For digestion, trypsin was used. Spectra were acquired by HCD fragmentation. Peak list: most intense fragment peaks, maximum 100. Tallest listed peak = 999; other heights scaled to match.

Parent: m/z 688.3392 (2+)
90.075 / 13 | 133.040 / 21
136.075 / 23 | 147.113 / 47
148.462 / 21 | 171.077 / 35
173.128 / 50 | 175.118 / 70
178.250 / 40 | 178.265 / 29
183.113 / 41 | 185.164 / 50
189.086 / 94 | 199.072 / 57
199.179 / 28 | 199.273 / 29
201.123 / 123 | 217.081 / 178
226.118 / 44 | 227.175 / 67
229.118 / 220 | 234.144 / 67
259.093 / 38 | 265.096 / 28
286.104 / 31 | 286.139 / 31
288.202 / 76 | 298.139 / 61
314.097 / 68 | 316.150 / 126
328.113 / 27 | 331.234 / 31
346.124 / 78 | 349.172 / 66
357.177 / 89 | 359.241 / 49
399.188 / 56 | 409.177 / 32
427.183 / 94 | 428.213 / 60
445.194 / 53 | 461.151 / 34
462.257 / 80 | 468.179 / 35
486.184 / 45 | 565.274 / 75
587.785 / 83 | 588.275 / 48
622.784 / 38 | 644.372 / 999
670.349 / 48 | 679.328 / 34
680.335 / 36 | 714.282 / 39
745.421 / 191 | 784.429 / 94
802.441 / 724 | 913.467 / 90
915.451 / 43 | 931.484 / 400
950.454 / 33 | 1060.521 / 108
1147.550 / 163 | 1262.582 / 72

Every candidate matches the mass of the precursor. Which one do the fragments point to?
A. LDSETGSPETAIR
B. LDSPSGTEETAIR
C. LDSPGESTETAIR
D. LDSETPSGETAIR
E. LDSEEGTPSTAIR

Choose E, LDSEEGTPSTAIR.

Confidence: secure
Interpreted peaks: 644.372 (y6), 802.441 (y8), 931.484 (y9), 229.118 (b2), 745.421 (y7), 217.081 (int(SE)), 1147.550 (y11), 316.150 (b3), 201.123 (a2), 1060.521 (y10), 427.183 (b4-H2O), 784.429 (y8-H2O), 189.086 (int(ST)), 913.467 (y9-H2O), 357.177 (int(PSTA)), 346.124 (int(SEE)), 288.202 (y2), 565.274 (y11-H2O(2+)), 1262.582 (y12), 175.118 (y1), 298.139 (b3-H2O), 199.072 (int(SE-H2O)), 445.194 (b4), 359.241 (y3), 622.784 (y12-H2O(2+)), 259.093 (int(EE)), 171.077 (int(ST-H2O)), 679.328 (prec-H2O(2+)), 461.151 (int(DSEE)), 286.139 (int(TPS)), 328.113 (int(SEE-H2O))